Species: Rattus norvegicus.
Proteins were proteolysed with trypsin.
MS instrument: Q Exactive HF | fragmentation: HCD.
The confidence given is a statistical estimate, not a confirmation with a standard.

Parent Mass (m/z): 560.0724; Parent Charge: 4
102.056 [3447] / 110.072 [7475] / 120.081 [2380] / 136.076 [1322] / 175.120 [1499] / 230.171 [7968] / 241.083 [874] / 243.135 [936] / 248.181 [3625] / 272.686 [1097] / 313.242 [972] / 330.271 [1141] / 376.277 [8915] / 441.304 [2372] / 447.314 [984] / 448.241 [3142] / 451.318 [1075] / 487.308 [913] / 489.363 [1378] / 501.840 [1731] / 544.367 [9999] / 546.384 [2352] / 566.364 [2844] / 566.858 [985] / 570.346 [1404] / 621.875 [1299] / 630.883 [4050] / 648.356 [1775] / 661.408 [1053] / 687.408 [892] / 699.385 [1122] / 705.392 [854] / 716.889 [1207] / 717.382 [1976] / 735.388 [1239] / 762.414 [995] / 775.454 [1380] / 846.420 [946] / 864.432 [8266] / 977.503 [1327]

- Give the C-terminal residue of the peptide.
  The residue is lysine (K).

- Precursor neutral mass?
  It comes to 2236.260 Da, via (m/z − 1.00728) × 4.

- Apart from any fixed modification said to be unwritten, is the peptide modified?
  Yep: a TMT 6/10/11-plex tag on the N-terminus, dioxidation on W1, a TMT 6/10/11-plex tag on K10 and a TMT 6/10/11-plex tag on K13.

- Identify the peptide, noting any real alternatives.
  [+229.1629]-W[+31.9898]LSSEIEETK[+229.1629]PAK[+229.1629]
Reliability: 90%

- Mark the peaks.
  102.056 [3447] immonium E / 110.072 [7475] unknown / 120.081 [2380] unknown / 136.076 [1322] unknown / 175.120 [1499] unknown / 230.171 [7968] tag ion / 241.083 [874] unknown / 243.135 [936] EI internal / 248.181 [3625] unknown / 272.686 [1097] y3^2 / 313.242 [972] unknown / 330.271 [1141] unknown / 376.277 [8915] y1 / 441.304 [2372] unknown / 447.314 [984] y2 / 448.241 [3142] b1 / 451.318 [1075] y4^2 / 487.308 [913] unknown / 489.363 [1378] unknown / 501.840 [1731] y5^2 / 544.367 [9999] y3 / 546.384 [2352] unknown / 566.364 [2844] y6^2 / 566.858 [985] unknown / 570.346 [1404] unknown / 621.875 [1299] y7-H2O^2 / 630.883 [4050] y7^2 / 648.356 [1775] b3 / 661.408 [1053] unknown / 687.408 [892] unknown / 699.385 [1122] unknown / 705.392 [854] unknown / 716.889 [1207] unknown / 717.382 [1976] b4-H2O / 735.388 [1239] b4 / 762.414 [995] unknown / 775.454 [1380] unknown / 846.420 [946] b5-H2O / 864.432 [8266] b5 / 977.503 [1327] unknown

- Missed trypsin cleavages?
  None were missed.